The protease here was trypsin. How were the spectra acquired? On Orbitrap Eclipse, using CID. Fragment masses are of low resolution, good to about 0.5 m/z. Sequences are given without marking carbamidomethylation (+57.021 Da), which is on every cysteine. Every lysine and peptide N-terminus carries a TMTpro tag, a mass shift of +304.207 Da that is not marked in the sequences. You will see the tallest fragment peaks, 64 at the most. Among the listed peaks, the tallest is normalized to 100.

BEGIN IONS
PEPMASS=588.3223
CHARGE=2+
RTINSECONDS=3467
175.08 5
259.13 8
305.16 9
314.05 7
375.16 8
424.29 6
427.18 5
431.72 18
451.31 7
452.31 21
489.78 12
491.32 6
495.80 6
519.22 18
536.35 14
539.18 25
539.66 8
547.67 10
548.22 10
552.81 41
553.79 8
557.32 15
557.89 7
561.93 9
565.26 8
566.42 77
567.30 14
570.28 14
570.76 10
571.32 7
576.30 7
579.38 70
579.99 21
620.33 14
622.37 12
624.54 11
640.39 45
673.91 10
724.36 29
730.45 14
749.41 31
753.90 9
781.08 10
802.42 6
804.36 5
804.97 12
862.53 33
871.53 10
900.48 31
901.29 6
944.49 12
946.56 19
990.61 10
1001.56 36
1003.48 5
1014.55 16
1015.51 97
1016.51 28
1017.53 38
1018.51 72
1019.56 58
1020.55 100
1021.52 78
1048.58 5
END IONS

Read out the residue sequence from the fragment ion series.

With a charge of 2+, the precursor at m/z 588.3223 amounts to 1174.630 Da as a neutral molecule.

y fragments, read from the C-terminus, starting with one water and one proton (19.018):
y1 175.08: +156.06 = R
y 536.35: +361.27 = a stretch that the mass alone does not identify
y 724.36: +188.01 = a gap consistent with G + M, or S + T
From the end of the y ladder to the whole peptide (MH+): 451.28 = F with the terminal +304.21

Series: b; read from: N-terminus; start: a proton (1.007):
b1 452.31: +451.30 = F with the terminal +304.21
b2 539.18: +86.87 = S
b3 640.39: +101.21 = T
b5 900.48: +260.09 = a gap consistent with E + M, or F + L/I, or L/I + M(+15.99), or P + Y
b6 1001.56: +101.08 = T
(MH+ - H2O) less the final b ion: 156.07 = R

These steps get as far as FST(260.09 Da)TR, leaving the gaps open.

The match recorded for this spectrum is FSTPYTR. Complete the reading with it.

260.09 = PY (calculated 260.116)
Total: 1174.631 Da calculated, 1174.630 Da from the precursor.

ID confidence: 0.99
What each peak is: parent-H2O 2+ (579.38) | b3 (640.39) | b6 (1001.56) | b5 (900.48) | y6 (724.36) | b2 (539.18) | b1 (452.31) | y4-NH3 (519.22) | y4 (536.35) | y5-NH3 (620.33) | b3-H2O (622.37) | y2-NH3 (259.13) | a1 (424.29) | b5 M+1 (901.29) | y1 (175.08)